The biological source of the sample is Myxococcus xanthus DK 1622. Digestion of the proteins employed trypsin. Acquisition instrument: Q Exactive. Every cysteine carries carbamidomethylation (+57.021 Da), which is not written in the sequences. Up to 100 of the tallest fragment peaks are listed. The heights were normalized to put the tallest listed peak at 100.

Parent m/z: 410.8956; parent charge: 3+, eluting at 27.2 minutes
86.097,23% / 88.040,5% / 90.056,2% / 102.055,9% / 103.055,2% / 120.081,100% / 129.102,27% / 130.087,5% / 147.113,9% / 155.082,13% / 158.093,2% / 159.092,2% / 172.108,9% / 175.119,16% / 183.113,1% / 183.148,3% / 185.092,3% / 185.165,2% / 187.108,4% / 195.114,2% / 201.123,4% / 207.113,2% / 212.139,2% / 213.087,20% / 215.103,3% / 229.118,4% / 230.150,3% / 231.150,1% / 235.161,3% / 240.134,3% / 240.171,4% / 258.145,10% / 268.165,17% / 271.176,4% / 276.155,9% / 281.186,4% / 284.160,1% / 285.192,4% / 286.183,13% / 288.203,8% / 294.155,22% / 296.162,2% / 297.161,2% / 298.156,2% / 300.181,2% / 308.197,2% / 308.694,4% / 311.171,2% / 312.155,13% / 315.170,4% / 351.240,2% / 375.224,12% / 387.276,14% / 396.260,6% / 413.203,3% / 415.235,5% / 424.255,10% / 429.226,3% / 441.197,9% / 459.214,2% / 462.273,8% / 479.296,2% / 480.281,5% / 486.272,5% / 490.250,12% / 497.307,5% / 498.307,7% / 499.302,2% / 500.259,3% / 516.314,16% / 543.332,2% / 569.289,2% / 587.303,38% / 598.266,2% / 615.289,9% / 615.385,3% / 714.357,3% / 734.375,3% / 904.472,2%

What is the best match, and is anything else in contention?
#1 TKPGLFPDVEK (confidence 99%)

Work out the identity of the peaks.
147.113 = y1+, 276.155 = y2+, 375.224 = y3+, 490.250 = y4+, 587.303 = y5+, 294.155 = y5++, 734.375 = y6+, 904.472 = y8+, 230.150 = b2+, 497.307 = b5+, 129.102 = y1-H2O+, 130.087 = y1-NH3+, 258.145 = y2-H2O+, 569.289 = y5-H2O+, 212.139 = b2-H2O+, 479.296 = b5-H2O+, 480.281 = b5-NH3+, 155.082 = int(PG), 185.092 = int(PD-CO), 187.108 = int(DV-CO), 201.123 = int(VE-CO), 213.087 = int(PD), 215.103 = int(DV), 229.118 = int(VE), 268.165 = int(PGL), 312.155 = int(PDV), 396.260 = int(KPGL), 415.235 = int(PGLF), 441.197 = int(PDVE), 86.097 = immonium L/I, 88.040 = immonium D, 102.055 = immonium E, 120.081 = immonium F
Further peaks fit a co-eluting peptide: KWNADVEVIR, charge 3, m/z 410.56; its peaks: 175.119 = y1+, 288.203 = y2+, 429.226 = b3+, 500.259 = b4+, 516.314 = y4+, 615.289 = b5+, 615.385 = y5+, 714.357 = b6+